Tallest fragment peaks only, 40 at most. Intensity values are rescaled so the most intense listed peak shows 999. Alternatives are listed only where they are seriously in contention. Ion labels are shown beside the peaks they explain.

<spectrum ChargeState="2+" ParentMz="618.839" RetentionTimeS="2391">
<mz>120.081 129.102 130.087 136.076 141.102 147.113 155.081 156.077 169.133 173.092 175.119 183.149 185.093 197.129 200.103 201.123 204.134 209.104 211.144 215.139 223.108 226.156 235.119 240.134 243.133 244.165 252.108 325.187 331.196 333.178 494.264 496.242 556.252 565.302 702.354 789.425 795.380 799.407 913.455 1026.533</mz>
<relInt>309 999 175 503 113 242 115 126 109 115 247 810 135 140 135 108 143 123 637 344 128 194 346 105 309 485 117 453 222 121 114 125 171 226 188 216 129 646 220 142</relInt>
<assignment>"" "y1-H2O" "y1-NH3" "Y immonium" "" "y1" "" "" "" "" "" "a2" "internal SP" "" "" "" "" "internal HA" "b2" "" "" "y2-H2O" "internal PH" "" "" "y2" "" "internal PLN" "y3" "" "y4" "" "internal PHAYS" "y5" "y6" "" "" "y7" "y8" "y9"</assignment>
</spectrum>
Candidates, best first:
1. IPLNPHAYSPK, probability 99%
Molecular formula: C58H89N15O15; Monoisotopic mass: 1235.6663 Da; Cleavages seen: 9 of 10; Precursor neutral mass: 1235.663 Da

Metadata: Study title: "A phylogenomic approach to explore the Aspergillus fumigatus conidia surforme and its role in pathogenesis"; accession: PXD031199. Recorded for this sample: material: conidial surface peptides (trypsin shaving); medium: potato dextrose agar. Proteolytic enzyme: trypsin. MS instrument: Q Exactive HF.